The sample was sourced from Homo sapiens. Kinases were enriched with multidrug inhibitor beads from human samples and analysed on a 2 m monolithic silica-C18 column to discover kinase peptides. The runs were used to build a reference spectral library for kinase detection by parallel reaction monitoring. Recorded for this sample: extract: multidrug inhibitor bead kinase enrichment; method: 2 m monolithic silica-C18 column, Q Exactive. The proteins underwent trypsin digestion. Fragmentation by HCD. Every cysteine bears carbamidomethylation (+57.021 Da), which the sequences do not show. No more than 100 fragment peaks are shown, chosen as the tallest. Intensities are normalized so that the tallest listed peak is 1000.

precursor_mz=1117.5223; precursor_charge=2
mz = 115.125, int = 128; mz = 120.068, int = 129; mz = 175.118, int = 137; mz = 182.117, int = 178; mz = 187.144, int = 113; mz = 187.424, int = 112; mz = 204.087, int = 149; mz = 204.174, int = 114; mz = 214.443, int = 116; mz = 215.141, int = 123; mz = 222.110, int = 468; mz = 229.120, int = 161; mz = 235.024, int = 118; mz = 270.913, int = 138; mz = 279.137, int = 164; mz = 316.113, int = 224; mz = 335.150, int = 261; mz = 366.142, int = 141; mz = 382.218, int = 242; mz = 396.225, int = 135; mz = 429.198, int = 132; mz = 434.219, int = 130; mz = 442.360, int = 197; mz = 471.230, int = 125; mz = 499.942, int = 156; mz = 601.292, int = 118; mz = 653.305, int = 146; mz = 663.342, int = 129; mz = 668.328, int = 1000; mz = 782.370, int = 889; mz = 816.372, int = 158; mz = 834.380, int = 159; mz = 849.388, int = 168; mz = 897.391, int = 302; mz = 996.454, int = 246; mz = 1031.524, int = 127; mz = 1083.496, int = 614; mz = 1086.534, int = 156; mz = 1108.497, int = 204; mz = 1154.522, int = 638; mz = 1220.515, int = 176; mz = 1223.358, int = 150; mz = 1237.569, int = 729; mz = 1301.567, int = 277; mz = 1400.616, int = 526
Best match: EILDEAYVM[Oxidation]ASVDNPHVCR, good
Molecular formula: C94H148N26O33S2 | Calculated mass: 2233.0144 Da | Precursor error: +7.0 ppm | Share of listed intensity explained: 63% | Cleavages seen: 11 of 18
Peak identities: y5 (668.328); y6 (782.370); y11-64 (1237.569); y10 (1154.522); y9 (1083.496); y12 (1400.616); y7 (897.391); y11 (1301.567); y2 (335.150); y8 (996.454); int. DEA (316.113); p-18^2+ (1108.497); b7 (834.380); b7-18 (816.372); b6-18 (653.305); y1 (175.118); int. LDEA (429.198); y3 (434.219); a2 (215.141)